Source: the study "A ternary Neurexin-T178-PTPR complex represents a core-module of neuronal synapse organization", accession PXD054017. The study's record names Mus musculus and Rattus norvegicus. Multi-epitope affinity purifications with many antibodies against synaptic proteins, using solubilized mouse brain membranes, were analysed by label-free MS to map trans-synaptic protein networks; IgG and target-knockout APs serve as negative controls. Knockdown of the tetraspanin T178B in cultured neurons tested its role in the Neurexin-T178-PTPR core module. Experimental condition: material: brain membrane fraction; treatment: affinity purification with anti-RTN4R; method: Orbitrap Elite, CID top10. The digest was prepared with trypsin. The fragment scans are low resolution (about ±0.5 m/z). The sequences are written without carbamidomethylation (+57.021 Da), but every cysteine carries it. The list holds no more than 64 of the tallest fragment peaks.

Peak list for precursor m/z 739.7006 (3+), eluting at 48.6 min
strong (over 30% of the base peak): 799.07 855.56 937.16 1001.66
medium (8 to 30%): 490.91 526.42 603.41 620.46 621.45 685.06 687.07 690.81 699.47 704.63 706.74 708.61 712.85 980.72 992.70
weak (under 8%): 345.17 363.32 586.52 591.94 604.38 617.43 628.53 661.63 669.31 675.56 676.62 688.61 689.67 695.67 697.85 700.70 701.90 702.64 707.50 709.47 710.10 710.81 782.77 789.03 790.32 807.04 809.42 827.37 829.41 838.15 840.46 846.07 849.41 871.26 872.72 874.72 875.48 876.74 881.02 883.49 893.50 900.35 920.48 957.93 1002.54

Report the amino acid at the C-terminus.
R, that is, arginine.

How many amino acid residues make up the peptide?
The peptide has 20 residues.

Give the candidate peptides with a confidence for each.
SQEYLLDEGMAPGTPPKEVR (0.99)

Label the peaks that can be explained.
  883.49 y8
  980.72 y9
  490.91 y9++
  526.42 y10++
  591.94 y11++
  620.46 y12++
  685.06 y13++
  799.07 y15++
  855.56 y16++
  937.16 y17++
  1001.66 y18++
  345.17 b3
  849.41 b7
  992.70 y18-H2O++
  603.41 b5-H2O

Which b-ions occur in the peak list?
b3 and b7.

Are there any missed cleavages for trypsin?
1 in total, after K17.